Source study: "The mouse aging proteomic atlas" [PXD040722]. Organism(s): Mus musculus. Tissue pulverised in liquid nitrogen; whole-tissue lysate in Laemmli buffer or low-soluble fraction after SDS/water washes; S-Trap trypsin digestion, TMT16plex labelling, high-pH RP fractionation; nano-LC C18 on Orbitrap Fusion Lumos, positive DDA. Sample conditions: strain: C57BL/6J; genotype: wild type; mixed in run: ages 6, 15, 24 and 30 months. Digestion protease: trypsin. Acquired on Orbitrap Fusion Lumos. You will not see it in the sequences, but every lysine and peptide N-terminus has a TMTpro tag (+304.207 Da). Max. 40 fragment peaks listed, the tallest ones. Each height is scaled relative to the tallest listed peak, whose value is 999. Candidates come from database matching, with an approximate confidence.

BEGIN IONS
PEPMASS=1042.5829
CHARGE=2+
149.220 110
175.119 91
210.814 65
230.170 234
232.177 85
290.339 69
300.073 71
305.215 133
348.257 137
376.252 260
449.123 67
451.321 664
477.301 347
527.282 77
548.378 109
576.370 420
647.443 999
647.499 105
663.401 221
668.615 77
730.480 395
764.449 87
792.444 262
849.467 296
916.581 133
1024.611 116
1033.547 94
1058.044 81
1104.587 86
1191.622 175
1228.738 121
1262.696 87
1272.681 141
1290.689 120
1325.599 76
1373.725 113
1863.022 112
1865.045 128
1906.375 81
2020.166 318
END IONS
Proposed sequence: ATVSEGPSASVM(ox)PVK
Probability: 99%
Elemental formula: C78[13C]14H156N18[15N]4O29S | Calculated mass: 2083.1480 Da | Precursor error: +1.5 ppm | Explained intensity: 72% | Bonds covered: 12 of 14 | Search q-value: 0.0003 | Source protein: Phosphatidylinositol 4-phosphate 5-kinase type-1 alpha (Pip5k1a, P70182) | Position in protein: 33-47 | Species: Mus musculus | Neutral mass: 2083.151 Da
Annotated peaks:
- cleaved tag, 305.215
- a1, 348.257
- b1, 376.252
- y1, 451.321
- b2, 477.301
- a3, 548.378
- b3, 576.370
- y3, 647.443
- b4, 663.401
- y4-CH4SO, 730.480
- a5, 764.449
- b5, 792.444
- b6, 849.467
- y6-CH4SO, 916.581
- b8, 1033.547
- b9, 1104.587
- b10, 1191.622
- a11, 1262.696
- b11-H2O, 1272.681
- b11, 1290.689
- b12-CH4SO, 1373.725